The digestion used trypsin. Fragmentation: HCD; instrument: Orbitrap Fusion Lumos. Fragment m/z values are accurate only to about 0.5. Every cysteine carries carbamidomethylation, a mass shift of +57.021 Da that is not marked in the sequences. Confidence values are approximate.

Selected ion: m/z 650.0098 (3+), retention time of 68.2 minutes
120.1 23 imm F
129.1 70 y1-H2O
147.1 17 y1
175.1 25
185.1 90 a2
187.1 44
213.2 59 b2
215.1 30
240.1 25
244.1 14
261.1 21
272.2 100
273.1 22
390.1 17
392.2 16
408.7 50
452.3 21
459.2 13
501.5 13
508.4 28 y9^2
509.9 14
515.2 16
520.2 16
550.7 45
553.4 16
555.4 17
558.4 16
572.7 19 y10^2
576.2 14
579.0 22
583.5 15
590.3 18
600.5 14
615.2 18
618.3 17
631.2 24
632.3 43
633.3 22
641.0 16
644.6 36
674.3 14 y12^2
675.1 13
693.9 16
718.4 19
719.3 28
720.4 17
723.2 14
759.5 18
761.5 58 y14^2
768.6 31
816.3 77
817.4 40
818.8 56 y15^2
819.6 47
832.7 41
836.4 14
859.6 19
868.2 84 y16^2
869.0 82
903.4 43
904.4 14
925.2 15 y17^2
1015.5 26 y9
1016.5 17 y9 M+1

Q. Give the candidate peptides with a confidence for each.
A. VLVDSSFGQPTTQGEVRK
Match confidence: 99%

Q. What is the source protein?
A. Cleavage and polyadenylation specificity factor subunit 1 (Cpsf1, Q9EPU4), residues 815 to 832.

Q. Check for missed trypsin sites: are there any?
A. Cleavage did not occur after R17; the total is 1.